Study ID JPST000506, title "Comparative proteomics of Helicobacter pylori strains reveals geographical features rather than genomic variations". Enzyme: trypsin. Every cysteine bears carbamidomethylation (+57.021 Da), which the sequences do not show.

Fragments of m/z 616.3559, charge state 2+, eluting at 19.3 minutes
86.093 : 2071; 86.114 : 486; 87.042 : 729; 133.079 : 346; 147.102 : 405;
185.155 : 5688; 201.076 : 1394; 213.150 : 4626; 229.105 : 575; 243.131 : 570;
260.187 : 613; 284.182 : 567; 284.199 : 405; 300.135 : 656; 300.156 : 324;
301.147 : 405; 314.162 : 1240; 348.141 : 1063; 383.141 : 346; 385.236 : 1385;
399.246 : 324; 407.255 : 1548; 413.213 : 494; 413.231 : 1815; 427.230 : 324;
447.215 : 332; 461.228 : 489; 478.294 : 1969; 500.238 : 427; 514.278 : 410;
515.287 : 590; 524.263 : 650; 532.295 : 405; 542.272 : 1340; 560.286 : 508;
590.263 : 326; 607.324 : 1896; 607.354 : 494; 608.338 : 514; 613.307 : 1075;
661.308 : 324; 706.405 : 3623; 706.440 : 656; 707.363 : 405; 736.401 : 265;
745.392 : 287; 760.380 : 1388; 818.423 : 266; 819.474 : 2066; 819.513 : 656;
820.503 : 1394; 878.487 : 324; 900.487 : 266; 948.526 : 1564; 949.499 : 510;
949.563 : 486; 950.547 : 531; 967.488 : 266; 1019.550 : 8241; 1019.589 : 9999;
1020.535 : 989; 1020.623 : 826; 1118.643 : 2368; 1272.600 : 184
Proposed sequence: IVAEIVEAFLK
Assignment confidence: 99%
Theoretical neutral mass: 1230.7224 Da
Precursor error: -20.4 ppm
Bonds covered: 7 of 10
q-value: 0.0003
Order not fixed by the main ion series: A8-K11
Interpreted peaks: b3 284.199; int VAE 300.156; b4 413.231; y4 478.294; y5 607.354; y6 706.405; y7 819.513; y8 948.526; y9 1019.589; y10 1118.643